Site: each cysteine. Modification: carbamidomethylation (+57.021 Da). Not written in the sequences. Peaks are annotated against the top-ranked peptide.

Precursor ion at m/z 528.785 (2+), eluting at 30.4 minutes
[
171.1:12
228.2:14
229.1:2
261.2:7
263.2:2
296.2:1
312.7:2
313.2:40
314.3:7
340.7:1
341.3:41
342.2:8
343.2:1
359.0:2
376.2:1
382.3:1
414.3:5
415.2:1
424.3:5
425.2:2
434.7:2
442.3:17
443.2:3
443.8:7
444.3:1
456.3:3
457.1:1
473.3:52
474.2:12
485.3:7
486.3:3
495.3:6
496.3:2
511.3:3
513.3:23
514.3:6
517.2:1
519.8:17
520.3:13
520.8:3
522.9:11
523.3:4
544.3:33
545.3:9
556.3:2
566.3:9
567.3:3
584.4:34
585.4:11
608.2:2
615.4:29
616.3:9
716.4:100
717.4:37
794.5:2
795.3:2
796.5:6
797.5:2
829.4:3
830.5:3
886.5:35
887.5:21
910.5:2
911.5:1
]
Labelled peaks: y2 at 261.2; y3 at 376.2; y4 at 473.3; y5 at 544.3; y6 at 615.4; y7 at 716.4; y8 at 829.4; y9 at 886.5; y9^2 at 443.8; b2 at 171.1; b3 at 228.2; b4 at 341.3; b5 at 442.3; b6 at 513.3; b7 at 584.4; b9 at 796.5; b10 at 910.5; y4-NH3 at 456.3; b5-H2O at 424.3; b6-H2O at 495.3; b7-H2O at 566.3; a4 at 313.2; a5 at 414.3; a6 at 485.3; a7 at 556.3; precursor-H2O^2 at 519.8; b5-H2O 13C at 425.2; b5 13C at 443.2; y4-NH3 13C at 457.1; y4 13C at 474.2; b6-H2O 13C at 496.3; b6 13C at 514.3; y5 13C at 545.3; b7-H2O 13C at 567.3; b7 13C at 585.4; y6 13C at 616.3; y7 13C at 717.4; b9 13C at 797.5; y9 13C at 887.5; b10 13C at 911.5
Likeliest peptide: AVGITAAPDNK, very high, 99%
Formula: C45H77N13O16 | Calculated monoisotopic mass: 1055.5611 Da | Intensity explained: 89% | Backbone bonds with an ion: 9 of 10 | Organism: Prymnesium parvum | Measured neutral mass: 1055.555 Da | Order taken from the database: A1-V2

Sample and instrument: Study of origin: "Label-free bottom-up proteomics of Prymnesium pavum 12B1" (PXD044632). Sample origin: Prymnesium parvum. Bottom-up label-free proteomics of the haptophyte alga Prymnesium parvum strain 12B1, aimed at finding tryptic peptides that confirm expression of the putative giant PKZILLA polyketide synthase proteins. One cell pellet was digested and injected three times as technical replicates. Peptides were generated by digestion with trypsin. Fragmentation was carried out by CID, with Orbitrap Fusion as the instrument. Fragment m/z values are accurate only to about 0.5.